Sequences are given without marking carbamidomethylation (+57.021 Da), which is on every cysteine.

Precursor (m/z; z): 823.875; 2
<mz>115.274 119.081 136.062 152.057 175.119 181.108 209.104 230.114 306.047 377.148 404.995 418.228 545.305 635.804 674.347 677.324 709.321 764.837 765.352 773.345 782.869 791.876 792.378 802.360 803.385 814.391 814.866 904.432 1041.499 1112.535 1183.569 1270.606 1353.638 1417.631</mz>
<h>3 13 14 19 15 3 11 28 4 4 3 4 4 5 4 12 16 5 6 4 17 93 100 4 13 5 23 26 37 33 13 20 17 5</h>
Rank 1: TQM[Oxidation]SAAHTEEQIER (firm, 99%)
PTMs: oxidation on M3
Monoisotopic mass: 1645.7366 Da
Intensity explained: 85%
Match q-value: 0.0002
From protein: 2-amino-3-ketobutyrate coenzyme A ligase (kbl, A0A6L9JRC1)
Residues: 369-382
Precursor neutral mass: 1645.735 Da
Residues whose order the peaks leave open: Q11-E13
What each peak is: {"y1+": 175.12, "int. AH-CO": 181.11, "int. AH": 209.10, "b2+": 230.11, "b3+": 377.15, "y4+": 545.31, "y11++": 635.80, "y5+": 674.35, "y12-CH4SO++": 677.32, "y12++": 709.32, "y13-NH3++": 764.84, "y13-NH3++ isotope": 765.35, "y13++": 773.35, "prec-CH4SO++": 791.88, "prec-CH4SO++ isotope": 792.38, "y6+": 803.39, "prec-H2O++": 814.87, "y7+": 904.43, "y8+": 1041.50, "y9+": 1112.54, "y10+": 1183.57, "y11+": 1270.61, "y12-CH4SO+": 1353.64, "y12+": 1417.63}

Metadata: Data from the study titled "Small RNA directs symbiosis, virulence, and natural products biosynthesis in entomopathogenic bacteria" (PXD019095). The biological source of the sample is Photorhabdus laumondii. Digestion was done with trypsin. Mass spectrometer used: Q Exactive.